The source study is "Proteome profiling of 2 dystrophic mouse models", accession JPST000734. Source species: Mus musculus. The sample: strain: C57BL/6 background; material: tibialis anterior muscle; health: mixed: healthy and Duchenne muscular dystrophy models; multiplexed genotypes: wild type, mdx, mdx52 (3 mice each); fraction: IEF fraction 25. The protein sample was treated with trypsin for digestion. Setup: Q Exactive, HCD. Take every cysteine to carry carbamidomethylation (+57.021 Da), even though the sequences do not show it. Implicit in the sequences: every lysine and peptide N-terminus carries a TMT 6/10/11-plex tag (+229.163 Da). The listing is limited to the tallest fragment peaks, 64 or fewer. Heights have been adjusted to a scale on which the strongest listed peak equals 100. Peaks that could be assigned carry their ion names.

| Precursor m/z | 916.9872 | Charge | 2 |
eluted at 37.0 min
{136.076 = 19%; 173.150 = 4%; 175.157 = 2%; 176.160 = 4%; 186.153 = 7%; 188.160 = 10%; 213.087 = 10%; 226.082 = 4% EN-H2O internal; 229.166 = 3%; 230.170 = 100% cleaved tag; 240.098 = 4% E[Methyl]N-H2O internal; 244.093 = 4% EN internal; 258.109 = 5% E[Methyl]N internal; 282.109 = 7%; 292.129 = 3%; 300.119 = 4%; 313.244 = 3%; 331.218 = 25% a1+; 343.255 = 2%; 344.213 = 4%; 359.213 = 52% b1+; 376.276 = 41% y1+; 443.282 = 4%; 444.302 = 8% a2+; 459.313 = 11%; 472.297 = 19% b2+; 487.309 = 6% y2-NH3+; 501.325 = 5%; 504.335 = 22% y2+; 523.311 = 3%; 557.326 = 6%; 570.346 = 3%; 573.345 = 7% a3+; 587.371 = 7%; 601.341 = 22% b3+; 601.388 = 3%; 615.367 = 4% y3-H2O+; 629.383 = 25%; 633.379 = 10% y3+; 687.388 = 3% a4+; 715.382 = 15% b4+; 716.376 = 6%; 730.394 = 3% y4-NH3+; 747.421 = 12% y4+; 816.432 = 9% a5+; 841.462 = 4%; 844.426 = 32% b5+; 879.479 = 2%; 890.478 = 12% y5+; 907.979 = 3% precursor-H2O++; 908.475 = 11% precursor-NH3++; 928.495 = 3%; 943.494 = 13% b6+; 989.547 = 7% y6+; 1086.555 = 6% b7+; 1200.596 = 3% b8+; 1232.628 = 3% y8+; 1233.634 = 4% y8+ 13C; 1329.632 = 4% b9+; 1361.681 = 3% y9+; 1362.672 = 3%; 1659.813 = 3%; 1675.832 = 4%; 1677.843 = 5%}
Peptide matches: {"ELENEVE[Methyl]NEQK": 0.90}
Mods: methylation on E7 | Molecular formula: C72[13C]8H131N17[15N]2O29 | Bonds covered: 10 of 10